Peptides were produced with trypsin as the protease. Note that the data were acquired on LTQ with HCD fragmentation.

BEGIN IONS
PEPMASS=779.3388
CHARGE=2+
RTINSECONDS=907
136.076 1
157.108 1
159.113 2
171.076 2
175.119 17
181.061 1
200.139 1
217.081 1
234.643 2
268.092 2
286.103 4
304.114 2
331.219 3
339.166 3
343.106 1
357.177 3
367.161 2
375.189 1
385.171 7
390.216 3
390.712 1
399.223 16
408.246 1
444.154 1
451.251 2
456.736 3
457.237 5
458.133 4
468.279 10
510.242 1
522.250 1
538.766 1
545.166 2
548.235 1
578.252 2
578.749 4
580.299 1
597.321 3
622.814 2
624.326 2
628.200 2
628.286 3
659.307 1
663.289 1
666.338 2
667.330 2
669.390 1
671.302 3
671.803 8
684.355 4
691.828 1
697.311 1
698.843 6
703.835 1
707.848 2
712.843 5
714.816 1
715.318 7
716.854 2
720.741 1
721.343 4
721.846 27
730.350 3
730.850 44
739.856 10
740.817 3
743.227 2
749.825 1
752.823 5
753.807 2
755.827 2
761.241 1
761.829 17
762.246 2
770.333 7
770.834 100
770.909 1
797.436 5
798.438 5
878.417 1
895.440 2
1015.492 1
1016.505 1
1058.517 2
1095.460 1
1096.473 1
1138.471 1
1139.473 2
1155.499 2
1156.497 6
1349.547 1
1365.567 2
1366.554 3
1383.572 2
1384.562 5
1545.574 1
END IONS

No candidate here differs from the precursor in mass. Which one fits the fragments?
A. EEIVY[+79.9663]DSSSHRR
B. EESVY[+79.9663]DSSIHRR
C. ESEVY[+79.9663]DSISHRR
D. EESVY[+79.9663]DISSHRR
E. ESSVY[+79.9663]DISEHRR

Answer: E
Matched b and y ions per candidate: 5 for A, 5 for B, 7 for C, 5 for D and 16 for E.

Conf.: almost certain
Peak assignments:
175.12 y_1
331.22 y_2
468.28 y_3
597.32 y_4
684.36 y_5
797.44 y_6
399.22 y_6(2+)
456.74 y_7(2+)
1155.50 y_8
578.25 y_8(2+)
671.30 y_10(2+)
714.82 y_11(2+)
217.08 b_2
304.11 b_3
761.24 b_6
1383.57 b_11
157.11 y_1-H2O
451.25 y_3-NH3
580.30 y_4-NH3
666.34 y_5-H2O
667.33 y_5-NH3
390.22 y_6-H2O(2+)
390.71 y_6-NH3(2+)
895.44 y_7-NH3
1138.47 y_8-NH3
286.10 b_3-H2O
385.17 b_4-H2O
628.20 b_5-H2O
743.23 b_6-H2O
730.35 parent-H3PO4(2+)
770.33 parent-H2O(2+)
343.11 VY[+79.9663] internal
458.13 VY[+79.9663]D internal
510.24 SEHR internal
545.17 SVY[+79.9663]D internal
136.08 Y immonium